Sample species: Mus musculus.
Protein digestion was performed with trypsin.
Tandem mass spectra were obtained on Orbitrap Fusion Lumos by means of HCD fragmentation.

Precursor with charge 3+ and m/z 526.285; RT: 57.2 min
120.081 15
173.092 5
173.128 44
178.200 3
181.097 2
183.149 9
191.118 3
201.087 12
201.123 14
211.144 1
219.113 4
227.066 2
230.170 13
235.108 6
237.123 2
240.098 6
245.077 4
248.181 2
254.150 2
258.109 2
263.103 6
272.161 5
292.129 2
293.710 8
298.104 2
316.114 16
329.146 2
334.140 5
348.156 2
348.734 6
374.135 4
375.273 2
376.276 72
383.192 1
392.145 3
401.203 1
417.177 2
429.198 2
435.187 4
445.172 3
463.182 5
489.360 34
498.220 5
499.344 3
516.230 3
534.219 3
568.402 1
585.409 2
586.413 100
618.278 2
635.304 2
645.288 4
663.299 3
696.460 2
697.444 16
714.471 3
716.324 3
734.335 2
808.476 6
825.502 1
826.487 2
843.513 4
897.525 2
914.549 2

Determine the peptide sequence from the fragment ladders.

The precursor ion (m/z 526.285, charge 3+) has a neutral mass of 1575.833 Da.

y fragments, read from the C-terminus, starting with one water and one proton (19.018):
y1 376.276: +357.258 = K(+229.16)
y2 489.360: +113.084 = L/I
y3 586.413: +97.053 = P
y4 714.471: +128.058 = Q
y5 843.513: +129.042 = E
y6 914.549: +71.036 = A
Final y -> MH+: 662.29 = a gap, not read here

b fragments, read from the N-terminus, starting with one proton (1.007):
b2 201.123: +200.116 = a gap that could be L/I + S, or T + V
b3 272.161: +71.038 = A
b4 401.203: +129.042 = E
b5 516.230: +115.027 = D
b6 663.299: +147.069 = F
b7 734.335: +71.036 = A

Together the steps give <gap 200.116>AEDFAEQPLK(+229.16), with each open stretch written as its mass. L = Leu or Ile.

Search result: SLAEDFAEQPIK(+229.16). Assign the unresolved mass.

- SL: calculated 200.116, observed 200.116
Whole peptide: calculated 1575.835 Da, measured 1575.833.

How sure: near certain
Identified fragments: 120.081 (imm(F)), 173.092 (int. AE-CO), 173.128 (a2), 183.149 (int. PI-CO), 191.118 (int. FA-CO), 201.087 (int. AE), 201.123 (b2), 211.144 (int. PI), 219.113 (int. FA), 227.066 (int. ED-H2O), 230.170 (whole tag), 235.108 (int. DF-CO), 240.098 (int. EQ-H2O), 245.077 (int. ED), 254.150 (b3-H2O), 258.109 (int. EQ), 263.103 (int. DF), 272.161 (b3), 293.710 (y3(2+)), 298.104 (int. AED-H2O), 316.114 (int. AED), 329.146 (int. AEQ), 334.140 (int. DFA), 348.156 (int. FAE), 374.135 (int. EDF-H2O), 376.276 (y1), 383.192 (b4-H2O), 392.145 (int. EDF), 401.203 (b4), 429.198 (int. LAED), 463.182 (int. AEDF), 489.360 (y2), 498.220 (b5-H2O), 516.230 (b5), 568.402 (y3-H2O), 586.413 (y3), 635.304 (a6), 645.288 (b6-H2O), 663.299 (b6), 696.460 (y4-H2O), 697.444 (y4-NH3), 714.471 (y4), 716.324 (b7-H2O), 734.335 (b7), 825.502 (y5-H2O), 826.487 (y5-NH3), 843.513 (y5), 897.525 (y6-NH3), 914.549 (y6)